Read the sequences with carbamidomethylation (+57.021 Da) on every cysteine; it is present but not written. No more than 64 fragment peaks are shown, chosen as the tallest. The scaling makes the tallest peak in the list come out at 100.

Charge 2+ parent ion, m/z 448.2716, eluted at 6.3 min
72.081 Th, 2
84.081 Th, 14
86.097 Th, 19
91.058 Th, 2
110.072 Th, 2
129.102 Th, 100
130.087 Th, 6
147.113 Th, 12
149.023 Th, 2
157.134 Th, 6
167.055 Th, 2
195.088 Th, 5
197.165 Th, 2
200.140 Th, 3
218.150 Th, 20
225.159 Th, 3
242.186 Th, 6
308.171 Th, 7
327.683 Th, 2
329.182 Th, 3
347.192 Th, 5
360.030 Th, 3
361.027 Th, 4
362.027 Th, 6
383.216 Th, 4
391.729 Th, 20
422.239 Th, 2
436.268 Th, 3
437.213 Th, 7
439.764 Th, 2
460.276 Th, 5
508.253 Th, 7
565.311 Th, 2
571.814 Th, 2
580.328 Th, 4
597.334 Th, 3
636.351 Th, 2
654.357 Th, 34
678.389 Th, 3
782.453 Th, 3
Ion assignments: 129.10 y1-H2O; 654.36 y6; 391.73 y7^2+; 218.15 y2; 86.10 L/I immonium; 84.08 K-NH3 immonium; 147.11 y1; 308.17 internal-GHI; 437.21 internal-GHIE; 242.19 b2; 130.09 y1-NH3; 460.28 y4; 195.09 internal-GH; 347.19 y3; 383.22 y7-NH3^2+; 225.16 b2-NH3; 597.33 y5; 678.39 b6; 329.18 y3-H2O; 200.14 y2-H2O; 782.45 y7; 436.27 b4; 110.07 H immonium; 327.68 y6^2+; 636.35 y6-H2O
Proposed sequence: LKGHIEAK
How sure: 99%
PTMs: none; Chemical formula: C40H70N12O11; Mass error: -0.1 ppm; Explained intensity: 86%; Backbone bonds with an ion: 7 of 7; Observed mass: 894.529 Da; Residues whose order the peaks leave open: none

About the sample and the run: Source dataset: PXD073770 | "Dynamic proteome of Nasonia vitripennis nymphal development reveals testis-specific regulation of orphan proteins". Source species: Nasonia vitripennis. The proteins underwent trypsin digestion. MS used: Q Exactive HF.